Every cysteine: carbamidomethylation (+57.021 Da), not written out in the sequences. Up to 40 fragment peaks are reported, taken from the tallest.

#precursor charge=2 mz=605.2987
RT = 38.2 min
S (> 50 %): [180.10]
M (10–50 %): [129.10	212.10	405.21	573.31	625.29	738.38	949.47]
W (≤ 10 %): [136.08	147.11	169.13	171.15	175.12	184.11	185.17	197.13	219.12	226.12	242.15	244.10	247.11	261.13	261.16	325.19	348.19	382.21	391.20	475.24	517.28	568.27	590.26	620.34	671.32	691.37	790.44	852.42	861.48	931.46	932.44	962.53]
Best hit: LM(ox)PNIGYGSNK - confident
Chemical formula: C52H84N14O17S
Calculated monoisotopic mass: 1208.5860 Da
Share of listed intensity explained: 44%
Order not fixed by the main ion series: L1-M2
Peak annotations: [(147.11, "y1"), (261.16, "y2"), (348.19, "y3"), (405.21, "y4"), (568.27, "y5"), (625.29, "y6"), (738.38, "y7"), (852.42, "y8"), (949.47, "y9"), (475.24, "y9²⁺"), (261.13, "b2"), (129.10, "y1-H2O"), (931.46, "y9-H2O"), (932.44, "y9-NH3"), (197.13, "b2-CH4SO"), (325.19, "internal-PNI"), (382.21, "internal-PNIG"), (391.20, "internal-IGYG"), (136.08, "imm. Y")]

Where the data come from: Source organism: Homo sapiens. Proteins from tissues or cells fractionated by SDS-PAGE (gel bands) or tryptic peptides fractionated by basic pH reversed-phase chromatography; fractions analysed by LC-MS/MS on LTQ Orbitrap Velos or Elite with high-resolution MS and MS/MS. The sample: clinical group: histologically normal; time: fetal; material: liver; extract: basic reversed-phase peptide fractionation; method: basic reversed-phase fractionation, LTQ Orbitrap Elite; fraction: 17. Precursor fragmentation: HCD.